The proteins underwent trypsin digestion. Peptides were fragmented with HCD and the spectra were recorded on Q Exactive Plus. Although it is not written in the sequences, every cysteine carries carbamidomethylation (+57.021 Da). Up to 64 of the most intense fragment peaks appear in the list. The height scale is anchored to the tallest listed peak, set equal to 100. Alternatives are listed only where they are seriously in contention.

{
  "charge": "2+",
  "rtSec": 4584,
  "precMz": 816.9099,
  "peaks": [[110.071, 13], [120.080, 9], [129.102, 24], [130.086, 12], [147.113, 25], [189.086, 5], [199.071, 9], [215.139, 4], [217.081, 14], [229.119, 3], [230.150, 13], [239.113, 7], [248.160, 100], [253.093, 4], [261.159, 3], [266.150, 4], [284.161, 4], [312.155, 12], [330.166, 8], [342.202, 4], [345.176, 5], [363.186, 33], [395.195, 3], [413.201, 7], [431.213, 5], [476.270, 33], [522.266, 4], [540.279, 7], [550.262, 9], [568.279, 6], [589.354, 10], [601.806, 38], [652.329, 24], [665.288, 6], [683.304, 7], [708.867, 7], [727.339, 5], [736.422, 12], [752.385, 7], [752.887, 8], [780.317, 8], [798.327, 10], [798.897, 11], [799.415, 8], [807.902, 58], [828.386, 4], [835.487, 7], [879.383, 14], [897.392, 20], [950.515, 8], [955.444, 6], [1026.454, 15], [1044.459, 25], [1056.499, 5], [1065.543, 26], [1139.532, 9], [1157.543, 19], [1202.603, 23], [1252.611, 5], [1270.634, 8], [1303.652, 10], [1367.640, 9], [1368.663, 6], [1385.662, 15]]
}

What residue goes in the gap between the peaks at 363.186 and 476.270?
They sit 113.084 apart, and that matches leucine or isoleucine (L/I) (residue mass 113.084).

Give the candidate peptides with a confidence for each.
ESLTHDDVFILDTK
Chance of being right: 0.99

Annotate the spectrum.
110.07 imm H, 120.08 imm F, 129.10 y1-H2O, 130.09 y1-NH3, 147.11 y1, 189.09 a2, 199.07 b2-H2O, 215.14 int. LT, 217.08 b2, 229.12 int. LD, 230.15 y2-H2O, 239.11 int. TH, 248.16 y2, 253.09 int. HD, 261.16 int. FI, 312.16 b3-H2O, 330.17 b3, 342.20 int. ILD, 345.18 y3-H2O, 363.19 y3, 413.20 b4-H2O, 431.21 b4, 476.27 y4, 550.26 b5-H2O, 589.35 y5, 601.81 y10(2+), 652.33 y11(2+), 665.29 b6-H2O, 683.30 b6, 708.87 y12(2+), 736.42 y6, 752.39 y13(2+), 752.89 y13(2+) iso1, 780.32 b7-H2O, 798.33 b7, 807.90 prec-H2O(2+), 835.49 y7, 879.38 b8-H2O, 897.39 b8, 950.52 y8, 1026.45 b9-H2O, 1044.46 b9, 1065.54 y9, 1139.53 b10-H2O, 1157.54 b10, 1202.60 y10, 1252.61 b11-H2O, 1270.63 b11, 1303.65 y11, 1367.64 b12-H2O, 1385.66 b12

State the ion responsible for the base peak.
The annotation at m/z 248.160 is y2, which stands for the last 2 residues (TK), charge 1+.

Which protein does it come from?
Gelsolin-like domain-containing protein (Mp_7g09750, A0AAF6BXV9), residues 158 to 171; number of other genes with the same peptide: 1.